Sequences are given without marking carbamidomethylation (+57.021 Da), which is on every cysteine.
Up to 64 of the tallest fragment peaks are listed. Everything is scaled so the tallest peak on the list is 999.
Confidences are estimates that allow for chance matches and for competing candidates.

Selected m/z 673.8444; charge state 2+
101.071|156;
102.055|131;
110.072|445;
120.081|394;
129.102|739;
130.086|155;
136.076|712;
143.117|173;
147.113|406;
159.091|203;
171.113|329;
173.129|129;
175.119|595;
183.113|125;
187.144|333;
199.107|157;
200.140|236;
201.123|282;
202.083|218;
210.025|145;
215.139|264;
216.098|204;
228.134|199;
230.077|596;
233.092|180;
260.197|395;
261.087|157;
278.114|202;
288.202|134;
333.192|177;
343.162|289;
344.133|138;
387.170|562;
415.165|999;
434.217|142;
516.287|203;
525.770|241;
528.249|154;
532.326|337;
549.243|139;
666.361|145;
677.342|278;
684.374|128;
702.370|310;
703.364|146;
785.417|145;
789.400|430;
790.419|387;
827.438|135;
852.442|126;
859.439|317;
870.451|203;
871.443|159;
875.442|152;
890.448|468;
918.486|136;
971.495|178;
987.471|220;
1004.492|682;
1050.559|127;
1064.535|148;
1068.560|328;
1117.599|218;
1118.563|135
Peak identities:
mz,ion
175.119,y1 +R
434.217,y4 +MAG
549.243,y5 +D
677.342,y6 +K
790.419,y7 +I
918.486,y8 +Q
171.113,b2 +GL
143.117,a2
101.071,Imm-Q
102.055,Imm-E
Likeliest peptide: GLEEQIKDMAGR
Confidence: 90%
PTMs: none | Molecular formula: C55H95N17O20S | Error: +6.1 ppm | Matched intensity: 14% | Cleavages seen: 7 of 11 | Protein: Centrosomal protein of 135 kDa (DPMN_109726, A0A9D4QM92) | Stretches of unproven order: G1-L2, M9-G11

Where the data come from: Species sampled: Dreissena rostriformis bugensis. The sample: material: digestive gland. The enzyme used for digestion was trypsin. The instrument in this experiment was Q Exactive HF-X.